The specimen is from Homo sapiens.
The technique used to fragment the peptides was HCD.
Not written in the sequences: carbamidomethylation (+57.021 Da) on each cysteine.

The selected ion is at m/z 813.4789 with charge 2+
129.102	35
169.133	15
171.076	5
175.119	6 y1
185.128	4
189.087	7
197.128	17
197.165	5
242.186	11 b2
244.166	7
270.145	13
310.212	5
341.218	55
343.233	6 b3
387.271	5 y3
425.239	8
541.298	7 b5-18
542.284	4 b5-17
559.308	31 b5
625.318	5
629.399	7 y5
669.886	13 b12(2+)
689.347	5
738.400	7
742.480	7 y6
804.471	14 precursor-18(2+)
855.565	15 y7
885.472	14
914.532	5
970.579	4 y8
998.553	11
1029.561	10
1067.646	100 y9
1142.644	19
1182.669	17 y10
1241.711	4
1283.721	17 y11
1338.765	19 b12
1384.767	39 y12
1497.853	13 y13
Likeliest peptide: KLTTDPDLILEVLR
Match confidence: near certain, 99%
Mods: none
Formula: C73H128N18O23
Theoretical neutral mass: 1624.9400 Da
Precursor error: +2.0 ppm
Explained intensity: 57%
Bonds covered: 12 of 13
Source protein: La-related protein 4 (LARP4, Q71RC2)
Residues: 165-178
Residues the ladder does not order: L10-E11